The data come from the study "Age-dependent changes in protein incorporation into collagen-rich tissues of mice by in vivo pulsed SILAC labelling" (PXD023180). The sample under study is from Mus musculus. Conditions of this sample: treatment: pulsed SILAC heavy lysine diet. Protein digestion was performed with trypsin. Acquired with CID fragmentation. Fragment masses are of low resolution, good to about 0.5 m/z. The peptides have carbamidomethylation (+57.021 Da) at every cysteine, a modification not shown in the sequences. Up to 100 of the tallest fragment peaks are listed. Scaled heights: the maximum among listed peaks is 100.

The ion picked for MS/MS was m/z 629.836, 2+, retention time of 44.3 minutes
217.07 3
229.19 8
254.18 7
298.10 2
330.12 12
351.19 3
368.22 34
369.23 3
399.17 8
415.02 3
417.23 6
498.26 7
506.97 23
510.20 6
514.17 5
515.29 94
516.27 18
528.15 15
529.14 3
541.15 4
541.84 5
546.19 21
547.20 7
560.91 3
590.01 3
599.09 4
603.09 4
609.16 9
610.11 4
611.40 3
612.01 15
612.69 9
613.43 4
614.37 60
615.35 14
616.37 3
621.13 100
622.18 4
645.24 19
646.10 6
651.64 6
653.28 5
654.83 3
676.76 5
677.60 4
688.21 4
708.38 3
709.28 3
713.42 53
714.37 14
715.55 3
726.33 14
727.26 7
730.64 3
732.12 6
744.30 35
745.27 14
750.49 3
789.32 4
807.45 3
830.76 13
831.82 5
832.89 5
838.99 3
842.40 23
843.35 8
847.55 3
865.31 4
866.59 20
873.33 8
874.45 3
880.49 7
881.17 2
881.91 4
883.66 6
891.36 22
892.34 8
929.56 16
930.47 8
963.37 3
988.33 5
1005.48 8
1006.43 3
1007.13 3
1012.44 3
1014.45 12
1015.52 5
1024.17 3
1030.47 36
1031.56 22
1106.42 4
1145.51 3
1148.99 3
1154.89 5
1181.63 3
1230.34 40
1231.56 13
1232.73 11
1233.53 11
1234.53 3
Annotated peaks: 621.13 [p-H2O++], 515.29 [y4], 614.37 [y5], 713.42 [y6], 1030.47 [y9], 744.30 [b7], 368.22 [y3], 506.97 [y9-H2O++], 842.40 [y7], 1031.56 [y9 isotope], 891.36 [b8], 546.19 [b5], 645.24 [b6], 516.27 [y4 isotope], 929.56 [y8], 528.15 [b5-H2O], 726.33 [b7-H2O], 714.37 [y6 isotope], 615.35 [y5 isotope], 745.27 [b7 isotope], 330.12 [b3], 843.35 [y7 isotope], 873.33 [b8-H2O], 930.47 [y8 isotope], 229.19 [b2], 892.34 [b8 isotope], 399.17 [b4-H2O], 1005.48 [b9], 254.18 [y2], 547.20 [b5 isotope], 727.26 [b7-H2O isotope], 498.26 [y4-NH3], 646.10 [b6 isotope], 417.23 [b4], 988.33 [b9-NH3], 1106.42 [b10], 529.14 [b5-H2O isotope], 1006.43 [b9 isotope], 1145.51 [y10], 369.23 [y3 isotope], 1012.44 [y9-H2O], 351.19 [y3-NH3], 874.45 [b8-H2O isotope]
Match: LDTSEVVFNTK[Label:13C(6)] [near certain, 99%]
PTMs: a heavy SILAC label on K11
Elemental formula: C49[13C]6H89N13O20
Bond coverage: 10 of 10
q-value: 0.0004
Protein match: Galectin-7 (Lgals7, O54974)
Species: Mus musculus